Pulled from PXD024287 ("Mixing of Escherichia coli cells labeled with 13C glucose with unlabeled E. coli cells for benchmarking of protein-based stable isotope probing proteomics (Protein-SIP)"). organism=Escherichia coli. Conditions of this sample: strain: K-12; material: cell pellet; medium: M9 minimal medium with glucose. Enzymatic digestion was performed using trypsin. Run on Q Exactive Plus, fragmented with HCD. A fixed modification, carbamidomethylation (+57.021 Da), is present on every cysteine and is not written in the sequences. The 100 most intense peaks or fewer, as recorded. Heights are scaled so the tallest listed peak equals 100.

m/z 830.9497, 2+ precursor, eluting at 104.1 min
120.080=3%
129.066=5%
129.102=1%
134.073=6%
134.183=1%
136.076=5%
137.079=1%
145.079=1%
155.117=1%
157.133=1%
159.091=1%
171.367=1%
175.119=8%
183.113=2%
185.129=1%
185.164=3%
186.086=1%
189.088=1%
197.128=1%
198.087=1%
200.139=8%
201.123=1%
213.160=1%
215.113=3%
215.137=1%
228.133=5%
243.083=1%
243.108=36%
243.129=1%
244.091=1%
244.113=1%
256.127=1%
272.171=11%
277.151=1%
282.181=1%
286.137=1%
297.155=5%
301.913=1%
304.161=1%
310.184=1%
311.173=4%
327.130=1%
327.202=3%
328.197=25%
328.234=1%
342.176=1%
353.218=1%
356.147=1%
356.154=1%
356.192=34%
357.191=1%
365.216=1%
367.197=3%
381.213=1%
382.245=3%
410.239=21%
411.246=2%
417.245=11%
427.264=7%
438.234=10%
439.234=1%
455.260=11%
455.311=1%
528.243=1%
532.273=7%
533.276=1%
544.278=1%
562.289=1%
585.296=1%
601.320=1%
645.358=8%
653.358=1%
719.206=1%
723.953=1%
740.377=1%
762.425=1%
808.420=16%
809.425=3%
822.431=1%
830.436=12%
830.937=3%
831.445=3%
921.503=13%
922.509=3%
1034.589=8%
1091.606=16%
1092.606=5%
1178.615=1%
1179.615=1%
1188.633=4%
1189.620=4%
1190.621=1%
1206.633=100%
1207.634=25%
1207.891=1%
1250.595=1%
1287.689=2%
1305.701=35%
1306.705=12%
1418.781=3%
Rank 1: GANLVN[Deamidated]GLLYIDLER
How sure: 99%
PTMs: deamidation on N6
Monoisotopic mass: 1659.8832 Da
Share of listed intensity explained: 78%
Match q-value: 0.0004
Source protein: Small heat shock protein IbpA (ibpA, P0C055)
Location: 109-123
Species: Escherichia coli
Measured neutral mass: 1659.885 Da
Order not fixed by the main ion series: G1-A2
Ion assignments:
175.119 → y1
304.161 → y2
417.245 → y3
532.273 → y4
645.358 → y5
808.420 → y6
921.503 → y7
1034.589 → y8
1091.606 → y9
1206.633 → y10
1305.701 → y11
653.358 → y11(2+)
1418.781 → y12
129.066 → b2
243.108 → b3
356.192 → b4
455.260 → b5
1188.633 → y10-H2O
1287.689 → y11-H2O
438.234 → b5-NH3
215.113 → a3
328.197 → a4
427.264 → a5
822.431 → parent-NH3(2+)
185.164 → internal LV-CO
186.086 → internal AN
200.139 → internal NL-CO
213.160 → internal LV
228.133 → internal NL
286.137 → internal N[Deamidated]GL
327.202 → internal NLV
136.076 → immonium Y
137.079 → immonium Y+i
244.113 → b3+i
439.234 → b5-NH3+i
533.276 → y4+i
809.425 → y6+i
922.509 → y7+i
1092.606 → y9+i
1207.634 → y10+i
1306.705 → y11+i